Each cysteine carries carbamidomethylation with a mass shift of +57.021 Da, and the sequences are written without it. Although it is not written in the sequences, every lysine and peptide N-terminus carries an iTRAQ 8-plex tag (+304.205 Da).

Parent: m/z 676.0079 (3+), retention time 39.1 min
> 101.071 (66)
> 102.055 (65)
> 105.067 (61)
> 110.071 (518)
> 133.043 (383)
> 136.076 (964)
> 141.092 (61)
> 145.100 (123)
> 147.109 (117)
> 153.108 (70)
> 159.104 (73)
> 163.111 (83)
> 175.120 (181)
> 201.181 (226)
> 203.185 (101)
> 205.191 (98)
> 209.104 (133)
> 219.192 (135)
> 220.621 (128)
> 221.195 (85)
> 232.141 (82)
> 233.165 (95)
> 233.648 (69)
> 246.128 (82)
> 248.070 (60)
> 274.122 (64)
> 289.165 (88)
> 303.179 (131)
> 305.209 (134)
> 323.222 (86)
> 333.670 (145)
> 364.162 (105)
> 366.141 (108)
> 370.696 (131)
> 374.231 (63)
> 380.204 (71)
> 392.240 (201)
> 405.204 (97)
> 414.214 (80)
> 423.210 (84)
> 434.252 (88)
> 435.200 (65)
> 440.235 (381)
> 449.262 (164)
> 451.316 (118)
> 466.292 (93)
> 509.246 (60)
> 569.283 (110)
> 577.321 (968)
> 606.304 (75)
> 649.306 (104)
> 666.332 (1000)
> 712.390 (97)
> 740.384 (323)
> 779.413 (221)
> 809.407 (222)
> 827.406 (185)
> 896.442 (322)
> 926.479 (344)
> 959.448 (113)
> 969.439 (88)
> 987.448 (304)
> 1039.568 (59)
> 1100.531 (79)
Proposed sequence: SGQYSCIFLPEHAGR
Match confidence: 0.99
Modified residues: only the fixed ones
Chemical formula: C82[13C]7H136N25[15N]O26S
Theoretical neutral mass: 2025.0045 Da
Precursor mass error: -1.3 ppm
Matched intensity: 73%
Bonds covered: 14 of 14
Measured neutral mass: 2025.002 Da
Peak assignments: 101.07 is Imm-Q, 102.06 is Imm-E, 110.07 is Imm-H, 133.04 is Imm-C(cam), 136.08 is Imm-Y, 175.12 is y1+, 209.10 is int HA, 220.62 is y4++, 232.14 is y2+, 246.13 is int CI-CO, 248.07 is int SC, 274.12 is int CI, 303.18 is y3+, 333.67 is y6++, 364.16 is int PEH, 392.24 is b1+, 423.21 is y4-NH3+, 435.20 is int PEHA, 440.24 is y4+, 449.26 is b2+, 569.28 is y5+, 577.32 is b3+, 649.31 is y6-NH3+, 666.33 is y6+, 712.39 is a4+, 740.38 is b4+, 779.41 is y7+, 809.41 is b5-H2O+, 827.41 is b5+, 926.48 is y8+, 959.45 is a6+, 969.44 is b6-H2O+, 987.45 is b6+, 1039.57 is y9+, 1100.53 is b7+

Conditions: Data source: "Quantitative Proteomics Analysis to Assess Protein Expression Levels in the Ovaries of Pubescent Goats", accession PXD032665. Organism: Capra hircus. Recorded for this sample: strain: Anhui white goat; material: ovary; itraq mix: prepubertal and pubertal ovaries. Peptides were produced with trypsin as the protease. Acquisition was done on Q Exactive HF.